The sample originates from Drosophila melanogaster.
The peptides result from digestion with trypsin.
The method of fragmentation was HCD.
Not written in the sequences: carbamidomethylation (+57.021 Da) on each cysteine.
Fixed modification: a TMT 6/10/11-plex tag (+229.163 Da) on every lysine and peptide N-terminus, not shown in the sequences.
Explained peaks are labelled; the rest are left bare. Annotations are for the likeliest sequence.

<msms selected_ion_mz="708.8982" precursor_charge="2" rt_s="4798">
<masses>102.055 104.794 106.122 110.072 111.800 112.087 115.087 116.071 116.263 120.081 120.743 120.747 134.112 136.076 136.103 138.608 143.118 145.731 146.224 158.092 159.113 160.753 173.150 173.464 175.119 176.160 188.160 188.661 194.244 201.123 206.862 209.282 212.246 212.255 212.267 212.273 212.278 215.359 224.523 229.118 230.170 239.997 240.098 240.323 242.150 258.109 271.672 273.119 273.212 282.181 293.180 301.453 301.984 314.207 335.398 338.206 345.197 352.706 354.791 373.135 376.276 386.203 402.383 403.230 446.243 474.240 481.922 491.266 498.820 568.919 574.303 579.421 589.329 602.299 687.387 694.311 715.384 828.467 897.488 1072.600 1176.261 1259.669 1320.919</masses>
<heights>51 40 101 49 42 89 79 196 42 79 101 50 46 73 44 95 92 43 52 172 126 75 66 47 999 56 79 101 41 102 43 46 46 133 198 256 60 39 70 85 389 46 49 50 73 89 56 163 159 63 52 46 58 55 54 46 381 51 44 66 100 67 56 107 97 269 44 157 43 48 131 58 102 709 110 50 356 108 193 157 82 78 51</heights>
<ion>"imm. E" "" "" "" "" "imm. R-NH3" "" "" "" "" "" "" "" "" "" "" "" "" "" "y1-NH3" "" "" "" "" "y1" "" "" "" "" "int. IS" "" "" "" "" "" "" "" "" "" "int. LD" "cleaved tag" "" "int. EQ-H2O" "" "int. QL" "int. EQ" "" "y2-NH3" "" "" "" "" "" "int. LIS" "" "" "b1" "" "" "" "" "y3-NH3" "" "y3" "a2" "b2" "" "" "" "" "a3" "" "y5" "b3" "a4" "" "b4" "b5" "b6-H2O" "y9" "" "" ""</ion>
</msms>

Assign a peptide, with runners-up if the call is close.
* DEQLISVLDR, secure

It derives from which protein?
Serrate RNA effector molecule homolog (Ars2, Q9V9K7), residues 702 to 711; the same sequence is also encoded elsewhere (other genes: 1).

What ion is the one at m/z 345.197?
m/z 345.197 is assigned as b1, that is, the first residue (D), charge 1+.

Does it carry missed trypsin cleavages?
The peptide contains none.